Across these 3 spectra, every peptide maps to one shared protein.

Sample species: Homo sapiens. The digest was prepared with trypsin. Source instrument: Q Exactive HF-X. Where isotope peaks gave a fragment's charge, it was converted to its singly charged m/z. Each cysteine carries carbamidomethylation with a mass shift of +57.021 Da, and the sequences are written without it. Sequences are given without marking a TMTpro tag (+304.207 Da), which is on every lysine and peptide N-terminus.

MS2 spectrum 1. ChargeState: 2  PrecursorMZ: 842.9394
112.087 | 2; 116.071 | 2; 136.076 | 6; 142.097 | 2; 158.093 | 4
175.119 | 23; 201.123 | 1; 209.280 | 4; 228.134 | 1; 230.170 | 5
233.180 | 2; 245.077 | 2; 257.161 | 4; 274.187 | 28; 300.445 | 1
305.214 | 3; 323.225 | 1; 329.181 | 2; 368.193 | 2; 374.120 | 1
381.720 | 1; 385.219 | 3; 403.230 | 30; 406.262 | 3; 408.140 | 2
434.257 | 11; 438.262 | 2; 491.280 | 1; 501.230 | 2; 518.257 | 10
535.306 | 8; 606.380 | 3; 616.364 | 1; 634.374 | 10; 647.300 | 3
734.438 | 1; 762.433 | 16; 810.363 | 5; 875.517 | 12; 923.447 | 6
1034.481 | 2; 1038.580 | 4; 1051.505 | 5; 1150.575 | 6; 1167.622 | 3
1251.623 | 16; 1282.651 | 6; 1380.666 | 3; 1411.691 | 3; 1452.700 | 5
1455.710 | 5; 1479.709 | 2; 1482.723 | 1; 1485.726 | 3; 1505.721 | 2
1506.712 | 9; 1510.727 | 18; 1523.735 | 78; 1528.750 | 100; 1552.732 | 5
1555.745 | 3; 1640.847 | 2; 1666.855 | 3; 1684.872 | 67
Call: ETVQLYEDEVR
Estimated probability: 0.99
Annotation:
| m/z | ion |
|---|---|
| 112.087 | R-NH3 immonium |
| 136.076 | Y immonium |
| 158.093 | y1-NH3+ |
| 175.119 | y1+ |
| 201.123 | internal-TV |
| 228.134 | internal-VQ |
| 245.077 | internal-ED |
| 257.161 | y2-NH3+ |
| 274.187 | y2+ |
| 305.214 | intact tag |
| 329.181 | internal-TVQ |
| 374.120 | internal-EDE |
| 385.219 | y3-H2O+ |
| 403.230 | y3+ |
| 406.262 | a1+ |
| 408.140 | internal-YED |
| 434.257 | b1+ |
| 501.230 | y4-NH3+ |
| 518.257 | y4+ |
| 535.306 | b2+ |
| 606.380 | a3+ |
| 616.364 | b3-H2O+ |
| 634.374 | b3+ |
| 647.300 | y5+ |
| 734.438 | a4+ |
| 762.433 | b4+ |
| 810.363 | y6+ |
| 875.517 | b5+ |
| 923.447 | y7+ |
| 1034.481 | y8-NH3+ |
| 1038.580 | b6+ |
| 1051.505 | y8+ |
| 1150.575 | y9+ |
| 1167.622 | b7+ |
| 1251.623 | y10+ |
| 1282.651 | b8+ |
| 1411.691 | b9+ |
| 1684.872 | precursor+ |

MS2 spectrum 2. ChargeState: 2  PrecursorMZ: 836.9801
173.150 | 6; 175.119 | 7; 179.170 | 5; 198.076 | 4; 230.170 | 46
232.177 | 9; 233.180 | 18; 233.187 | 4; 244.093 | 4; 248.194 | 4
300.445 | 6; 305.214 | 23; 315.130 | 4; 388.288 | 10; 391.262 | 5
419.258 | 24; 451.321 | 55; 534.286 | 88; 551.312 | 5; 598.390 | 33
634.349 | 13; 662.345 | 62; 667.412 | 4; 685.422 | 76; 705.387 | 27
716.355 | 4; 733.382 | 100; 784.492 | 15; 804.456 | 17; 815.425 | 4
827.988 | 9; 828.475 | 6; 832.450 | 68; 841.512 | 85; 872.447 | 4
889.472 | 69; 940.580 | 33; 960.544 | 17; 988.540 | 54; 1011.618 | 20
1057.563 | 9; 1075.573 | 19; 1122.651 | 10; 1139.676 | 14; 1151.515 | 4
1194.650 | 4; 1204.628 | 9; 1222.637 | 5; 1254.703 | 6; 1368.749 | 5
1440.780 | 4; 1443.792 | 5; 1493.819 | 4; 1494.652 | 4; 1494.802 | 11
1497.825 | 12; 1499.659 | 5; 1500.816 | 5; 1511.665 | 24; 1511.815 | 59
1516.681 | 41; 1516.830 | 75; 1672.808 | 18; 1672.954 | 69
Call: NDQAVGVSFK
Estimated probability: 0.99
Annotation:
| m/z | ion |
|---|---|
| 244.093 | internal-DQ |
| 305.214 | intact tag |
| 315.130 | internal-DQA |
| 391.262 | a1+ |
| 419.258 | b1+ |
| 451.321 | y1+ |
| 534.286 | b2+ |
| 598.390 | y2+ |
| 634.349 | a3+ |
| 662.345 | b3+ |
| 667.412 | y3-H2O+ |
| 685.422 | y3+ |
| 705.387 | a4+ |
| 716.355 | b4-NH3+ |
| 733.382 | b4+ |
| 784.492 | y4+ |
| 804.456 | a5+ |
| 815.425 | b5-NH3+ |
| 828.475 | precursor-NH3++ |
| 832.450 | b5+ |
| 841.512 | y5+ |
| 872.447 | b6-NH3+ |
| 889.472 | b6+ |
| 940.580 | y6+ |
| 960.544 | a7+ |
| 988.540 | b7+ |
| 1011.618 | y7+ |
| 1057.563 | b8-H2O+ |
| 1075.573 | b8+ |
| 1122.651 | y8-NH3+ |
| 1139.676 | y8+ |
| 1194.650 | a9+ |
| 1204.628 | b9-H2O+ |
| 1222.637 | b9+ |
| 1254.703 | y9+ |
| 1672.954 | precursor+ |

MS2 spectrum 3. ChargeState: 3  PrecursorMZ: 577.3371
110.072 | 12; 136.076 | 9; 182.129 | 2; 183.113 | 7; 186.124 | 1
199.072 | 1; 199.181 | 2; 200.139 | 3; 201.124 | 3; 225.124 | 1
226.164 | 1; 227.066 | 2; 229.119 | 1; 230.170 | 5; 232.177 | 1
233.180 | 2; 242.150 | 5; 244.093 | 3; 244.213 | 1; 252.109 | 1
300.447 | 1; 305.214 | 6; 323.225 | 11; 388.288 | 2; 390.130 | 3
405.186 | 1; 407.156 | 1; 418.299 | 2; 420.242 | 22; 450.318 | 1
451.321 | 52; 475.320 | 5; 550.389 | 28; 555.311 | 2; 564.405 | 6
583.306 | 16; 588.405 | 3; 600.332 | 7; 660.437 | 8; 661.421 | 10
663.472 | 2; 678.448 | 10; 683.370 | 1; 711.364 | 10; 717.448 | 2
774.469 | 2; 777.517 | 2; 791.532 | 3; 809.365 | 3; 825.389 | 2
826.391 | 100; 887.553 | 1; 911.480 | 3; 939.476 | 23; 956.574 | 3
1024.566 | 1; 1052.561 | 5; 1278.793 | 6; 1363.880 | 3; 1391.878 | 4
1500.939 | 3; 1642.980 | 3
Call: DYQDLLQVK
Estimated probability: 0.99
Annotation:
| m/z | ion |
|---|---|
| 136.076 | Y immonium |
| 201.124 | internal-DL-CO |
| 226.164 | y1++ |
| 229.119 | internal-DL |
| 242.150 | internal-LQ |
| 244.093 | internal-QD |
| 305.214 | intact tag |
| 407.156 | internal-YQD |
| 420.242 | b1+ |
| 451.321 | y1+ |
| 550.389 | y2+ |
| 555.311 | a2+ |
| 583.306 | b2+ |
| 660.437 | y3-H2O+ |
| 661.421 | y3-NH3+ |
| 678.448 | y3+ |
| 683.370 | a3+ |
| 711.364 | b3+ |
| 791.532 | y4+ |
| 809.365 | b4-NH3+ |
| 826.391 | b4+ |
| 911.480 | a5+ |
| 939.476 | b5+ |
| 1024.566 | a6+ |
| 1052.561 | b6+ |

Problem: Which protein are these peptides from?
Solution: Synemin (SYNM, O15061).